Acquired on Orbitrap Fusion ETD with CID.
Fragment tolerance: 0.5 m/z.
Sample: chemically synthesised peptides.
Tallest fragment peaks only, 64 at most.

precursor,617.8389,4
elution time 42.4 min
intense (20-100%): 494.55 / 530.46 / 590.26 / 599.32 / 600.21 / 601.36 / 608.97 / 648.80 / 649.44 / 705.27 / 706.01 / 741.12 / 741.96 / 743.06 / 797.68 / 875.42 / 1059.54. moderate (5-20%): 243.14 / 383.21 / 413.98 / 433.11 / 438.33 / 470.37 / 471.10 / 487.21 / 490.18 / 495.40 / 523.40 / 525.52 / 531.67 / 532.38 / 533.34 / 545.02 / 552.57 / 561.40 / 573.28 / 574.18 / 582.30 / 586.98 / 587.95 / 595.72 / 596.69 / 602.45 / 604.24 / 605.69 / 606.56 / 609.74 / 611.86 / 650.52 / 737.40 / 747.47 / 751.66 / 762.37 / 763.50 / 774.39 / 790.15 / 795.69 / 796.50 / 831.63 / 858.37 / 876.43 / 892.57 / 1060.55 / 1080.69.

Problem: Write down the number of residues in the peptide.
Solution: The peptide has 22 residues.

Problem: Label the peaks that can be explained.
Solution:
y(14)^2: 741.12
y(12)^2: 648.80
y(20)^3 or b(20)^3: 743.06
y(13)^2 or b(19)^3: 705.27
y(14)^3: 494.55
y(15)^2: 797.68
b(9)^2: 530.46
b(9): 1059.54
b(7): 875.42
b(6): 762.37
b(9)+i: 1060.55
b(7)+i: 876.43
y(2) or b(2): 243.14
b(7)-17: 858.37
b(6)+i: 763.50
y(9)^2: 523.40

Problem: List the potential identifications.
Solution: LENYQNLLALGPPLHKPDVISH - 99%

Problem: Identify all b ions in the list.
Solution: b6, b7 and b9.